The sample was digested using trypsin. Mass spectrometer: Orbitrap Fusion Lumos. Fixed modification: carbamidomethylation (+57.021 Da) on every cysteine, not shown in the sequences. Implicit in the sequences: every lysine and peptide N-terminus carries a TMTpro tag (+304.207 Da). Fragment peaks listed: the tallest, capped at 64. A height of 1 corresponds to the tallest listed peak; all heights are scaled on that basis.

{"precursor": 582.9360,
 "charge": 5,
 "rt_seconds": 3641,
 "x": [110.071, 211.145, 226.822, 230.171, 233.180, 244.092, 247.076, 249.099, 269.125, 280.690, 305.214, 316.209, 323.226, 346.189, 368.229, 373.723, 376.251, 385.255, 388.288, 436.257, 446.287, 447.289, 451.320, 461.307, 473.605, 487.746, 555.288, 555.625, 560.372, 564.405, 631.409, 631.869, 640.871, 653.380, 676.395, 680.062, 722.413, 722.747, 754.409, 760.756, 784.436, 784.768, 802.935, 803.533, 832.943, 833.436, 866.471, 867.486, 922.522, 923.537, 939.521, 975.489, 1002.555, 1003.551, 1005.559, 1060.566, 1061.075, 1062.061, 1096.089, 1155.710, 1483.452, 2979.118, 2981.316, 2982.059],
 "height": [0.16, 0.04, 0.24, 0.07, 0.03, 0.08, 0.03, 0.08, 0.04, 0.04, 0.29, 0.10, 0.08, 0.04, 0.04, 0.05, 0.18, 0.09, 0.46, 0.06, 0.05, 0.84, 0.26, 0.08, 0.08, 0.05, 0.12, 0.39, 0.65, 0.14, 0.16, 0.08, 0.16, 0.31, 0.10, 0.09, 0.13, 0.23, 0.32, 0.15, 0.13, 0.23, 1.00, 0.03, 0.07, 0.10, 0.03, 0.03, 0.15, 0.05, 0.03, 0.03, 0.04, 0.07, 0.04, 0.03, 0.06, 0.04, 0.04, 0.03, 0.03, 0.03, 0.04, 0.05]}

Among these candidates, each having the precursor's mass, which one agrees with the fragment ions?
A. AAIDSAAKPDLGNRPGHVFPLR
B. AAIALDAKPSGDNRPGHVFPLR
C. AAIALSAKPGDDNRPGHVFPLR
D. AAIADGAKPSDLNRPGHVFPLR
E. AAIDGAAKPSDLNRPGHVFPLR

AAIADGAKPSDLNRPGHVFPLR (D).

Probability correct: 99%
Labelled peaks: 385.255 y3, 922.522 y8, 653.380 y11^2, 754.409 y13^2, 802.935 y14^2, 722.413 y17^3, 784.436 y19^3, 376.251 b1, 447.289 b2, 560.372 b3, 631.409 b4, 760.756 b17^3, 368.229 y3-NH3, 211.145 int PL, 244.092 int ADG, 676.395 int DGAK, 110.071 immonium H, 305.214 whole tag, 722.747 y17^3+i, 784.768 y19^3+i